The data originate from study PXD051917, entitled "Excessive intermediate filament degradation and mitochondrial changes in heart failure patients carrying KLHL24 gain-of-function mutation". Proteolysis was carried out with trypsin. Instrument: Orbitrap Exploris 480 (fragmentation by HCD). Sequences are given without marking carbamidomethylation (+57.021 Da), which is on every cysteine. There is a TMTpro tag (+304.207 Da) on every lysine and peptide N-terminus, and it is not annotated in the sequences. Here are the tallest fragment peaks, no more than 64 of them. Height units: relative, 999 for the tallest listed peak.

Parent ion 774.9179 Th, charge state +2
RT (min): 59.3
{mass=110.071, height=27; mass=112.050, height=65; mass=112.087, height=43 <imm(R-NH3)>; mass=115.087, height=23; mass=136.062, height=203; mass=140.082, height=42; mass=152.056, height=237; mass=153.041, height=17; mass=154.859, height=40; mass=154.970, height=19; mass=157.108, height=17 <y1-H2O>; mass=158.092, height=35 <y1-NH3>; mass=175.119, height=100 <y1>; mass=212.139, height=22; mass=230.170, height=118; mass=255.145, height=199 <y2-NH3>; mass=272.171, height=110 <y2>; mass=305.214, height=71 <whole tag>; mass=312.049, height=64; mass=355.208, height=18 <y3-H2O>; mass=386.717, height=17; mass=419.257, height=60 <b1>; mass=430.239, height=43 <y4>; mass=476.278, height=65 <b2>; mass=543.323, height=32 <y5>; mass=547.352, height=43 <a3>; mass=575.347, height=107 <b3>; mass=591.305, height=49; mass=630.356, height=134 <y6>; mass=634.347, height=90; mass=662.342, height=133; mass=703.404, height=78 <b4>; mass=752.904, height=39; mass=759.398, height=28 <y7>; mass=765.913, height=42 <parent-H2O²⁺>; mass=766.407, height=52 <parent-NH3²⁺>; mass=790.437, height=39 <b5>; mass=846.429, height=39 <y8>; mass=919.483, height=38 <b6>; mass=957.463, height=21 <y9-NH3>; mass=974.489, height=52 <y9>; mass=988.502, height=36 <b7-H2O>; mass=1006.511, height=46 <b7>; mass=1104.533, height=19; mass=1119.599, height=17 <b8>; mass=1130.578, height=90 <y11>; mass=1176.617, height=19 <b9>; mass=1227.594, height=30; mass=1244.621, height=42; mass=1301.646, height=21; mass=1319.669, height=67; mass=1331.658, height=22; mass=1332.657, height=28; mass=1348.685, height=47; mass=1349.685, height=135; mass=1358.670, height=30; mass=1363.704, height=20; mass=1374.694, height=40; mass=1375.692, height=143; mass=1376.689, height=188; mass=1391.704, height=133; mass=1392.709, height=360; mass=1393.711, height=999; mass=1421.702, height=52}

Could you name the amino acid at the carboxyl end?
Arginine (R).

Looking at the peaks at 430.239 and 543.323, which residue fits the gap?
Peak-to-peak difference 113.084; matches leucine or isoleucine (L/I), residue mass 113.084.

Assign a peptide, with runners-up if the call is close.
NGVQSESLGTPR
Estimated confidence: 99%

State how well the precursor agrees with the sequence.
The theoretical m/z is 774.9187, which gives an error of -1.0 ppm.

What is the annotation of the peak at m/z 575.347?
m/z 575.347 is assigned as b3, that is, the first 3 residues (NGV), charge 1+.

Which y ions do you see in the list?
y1, y2, y4, y5, y6, y7, y8, y9 and y11.